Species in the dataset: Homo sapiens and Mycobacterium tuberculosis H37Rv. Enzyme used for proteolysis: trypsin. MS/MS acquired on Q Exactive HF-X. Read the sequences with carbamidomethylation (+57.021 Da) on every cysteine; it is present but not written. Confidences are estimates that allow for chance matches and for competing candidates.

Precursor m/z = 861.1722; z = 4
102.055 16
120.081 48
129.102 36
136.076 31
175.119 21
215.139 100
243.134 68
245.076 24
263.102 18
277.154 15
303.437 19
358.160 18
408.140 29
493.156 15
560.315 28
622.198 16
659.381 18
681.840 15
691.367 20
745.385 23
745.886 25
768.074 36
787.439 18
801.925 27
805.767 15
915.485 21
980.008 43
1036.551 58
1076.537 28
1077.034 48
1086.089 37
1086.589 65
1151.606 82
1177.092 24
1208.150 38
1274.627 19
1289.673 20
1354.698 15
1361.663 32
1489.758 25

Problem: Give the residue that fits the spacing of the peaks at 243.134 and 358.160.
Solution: The gap comes to 115.026. The residue that fits is aspartate (D), residue mass 115.027.

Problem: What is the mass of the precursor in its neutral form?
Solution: 3440.660 Da, obtained as 4 × (m/z − 1.00728).

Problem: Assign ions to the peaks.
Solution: 215.139 -> a2 | 1151.606 -> y20²⁺ | 243.134 -> b2 | 1086.589 -> y19²⁺ iso1 | 1036.551 -> y18²⁺ | 120.081 -> immonium F | 980.008 -> y17²⁺ | 1208.150 -> y21²⁺ | 1086.089 -> y19²⁺ | 768.074 -> y20³⁺ | 1361.663 -> y12 | 136.076 -> immonium Y | 408.140 -> internal DEY | 560.315 -> y4 | 801.925 -> y14²⁺ | 745.886 -> y13²⁺ iso1 | 1489.758 -> y13 | 245.076 -> internal ED | 745.385 -> y13²⁺ | 915.485 -> y16²⁺ | 175.119 -> y1 | 691.367 -> y18³⁺ | 1289.673 -> y22²⁺ | 1274.627 -> y11 | 263.102 -> internal DF | 659.381 -> y5 | 358.160 -> b3 | 787.439 -> y6 | 102.055 -> immonium E | 277.154 -> internal YI | 493.156 -> internal DDFD | 805.767 -> y21³⁺

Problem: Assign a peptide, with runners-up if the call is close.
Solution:
1. LEDDFDEYIMVIENIIKSGSDEVQVKQER (almost certain, 99%)

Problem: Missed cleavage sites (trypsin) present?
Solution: No cut occurred after K17 and K26, so the count is 2.

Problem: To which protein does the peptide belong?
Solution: Complement C3 (C3, Q2UVX4, Bos taurus), residues 1552 to 1580.

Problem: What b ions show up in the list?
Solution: b2 and b3.